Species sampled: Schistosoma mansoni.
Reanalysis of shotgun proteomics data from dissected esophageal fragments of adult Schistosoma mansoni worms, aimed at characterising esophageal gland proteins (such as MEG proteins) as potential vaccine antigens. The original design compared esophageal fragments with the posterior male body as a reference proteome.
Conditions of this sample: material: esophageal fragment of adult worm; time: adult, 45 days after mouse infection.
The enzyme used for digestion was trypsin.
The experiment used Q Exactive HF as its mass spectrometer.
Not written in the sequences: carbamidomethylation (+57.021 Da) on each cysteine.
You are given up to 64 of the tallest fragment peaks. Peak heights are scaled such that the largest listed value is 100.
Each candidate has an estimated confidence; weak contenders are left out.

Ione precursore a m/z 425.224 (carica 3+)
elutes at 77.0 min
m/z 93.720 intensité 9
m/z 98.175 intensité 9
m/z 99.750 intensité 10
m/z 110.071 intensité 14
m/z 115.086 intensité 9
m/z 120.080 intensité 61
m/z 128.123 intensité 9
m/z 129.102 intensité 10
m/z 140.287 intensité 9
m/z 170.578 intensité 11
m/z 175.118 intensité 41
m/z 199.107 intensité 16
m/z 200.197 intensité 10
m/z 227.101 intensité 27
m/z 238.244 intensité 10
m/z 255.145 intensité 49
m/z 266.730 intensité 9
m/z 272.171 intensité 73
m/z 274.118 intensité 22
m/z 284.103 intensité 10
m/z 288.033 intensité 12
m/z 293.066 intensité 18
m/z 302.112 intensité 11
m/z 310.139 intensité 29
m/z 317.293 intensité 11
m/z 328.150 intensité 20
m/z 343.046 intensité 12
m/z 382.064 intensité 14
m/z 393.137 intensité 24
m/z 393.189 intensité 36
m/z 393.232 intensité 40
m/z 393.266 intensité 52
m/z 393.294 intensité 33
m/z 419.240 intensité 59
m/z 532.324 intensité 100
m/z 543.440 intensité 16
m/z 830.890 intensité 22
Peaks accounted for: immonium F = 120.080, y1 = 175.118, internal PE-28 = 199.107, internal PE = 227.101, y2-17 = 255.145, y2 = 272.171, a2 = 274.118, b2-18 = 284.103, b2 = 302.112, internal PET-18 = 310.139, internal PET = 328.150, y3 = 419.240, y4 = 532.324
Hits:
- DWPETILFPR, 99%
Modified residues: none
Formula: C61H88N14O16
Cleavages seen: 5 of 9
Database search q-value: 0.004
Protein match: Innexin (inx, G4V7R3)
Position in protein: 288-297
Protein's organism: Schistosoma mansoni
Order taken from the database: D1-W2, P3-I6